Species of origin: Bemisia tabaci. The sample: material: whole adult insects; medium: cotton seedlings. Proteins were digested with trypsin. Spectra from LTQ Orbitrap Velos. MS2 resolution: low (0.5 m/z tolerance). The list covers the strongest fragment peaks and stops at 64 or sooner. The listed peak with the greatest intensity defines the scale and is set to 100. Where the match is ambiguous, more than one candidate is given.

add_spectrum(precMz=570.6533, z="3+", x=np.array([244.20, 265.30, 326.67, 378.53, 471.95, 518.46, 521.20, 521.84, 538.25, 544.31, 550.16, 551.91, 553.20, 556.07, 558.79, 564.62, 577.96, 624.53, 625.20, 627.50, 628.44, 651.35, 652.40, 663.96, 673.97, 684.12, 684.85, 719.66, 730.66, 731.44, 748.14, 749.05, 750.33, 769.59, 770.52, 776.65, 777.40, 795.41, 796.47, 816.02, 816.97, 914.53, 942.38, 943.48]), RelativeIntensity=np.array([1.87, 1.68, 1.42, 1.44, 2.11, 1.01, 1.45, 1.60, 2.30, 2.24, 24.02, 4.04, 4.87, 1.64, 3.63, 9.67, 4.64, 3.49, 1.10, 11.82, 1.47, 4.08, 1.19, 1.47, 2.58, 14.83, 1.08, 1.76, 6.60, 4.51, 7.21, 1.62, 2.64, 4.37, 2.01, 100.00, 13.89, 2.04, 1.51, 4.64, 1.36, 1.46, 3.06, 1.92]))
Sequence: GTGGALVLVFYDELKK (99%)
Modifications: none
Formula: C80H128N18O23
Theoretical neutral mass: 1708.9400 Da
Error: -1.1 ppm
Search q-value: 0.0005
Measured neutral mass: 1708.938 Da
Order not shown by the fragments: G4-A5, L8-V9, Y11-K16
Identified fragments: 795.41 = y6+ | 942.38 = y7+ | 471.95 = y7++ | 577.96 = y9++ | 627.50 = y10++ | 684.12 = y11++ | 748.14 = y13++ | 776.65 = y14++ | 551.91 = y15+++ | 538.25 = b7-H2O+ | 651.35 = b8-H2O+ | 564.62 = p-H2O+++ | 652.40 = b8-H2O+ iso1 | 943.48 = y7+ iso1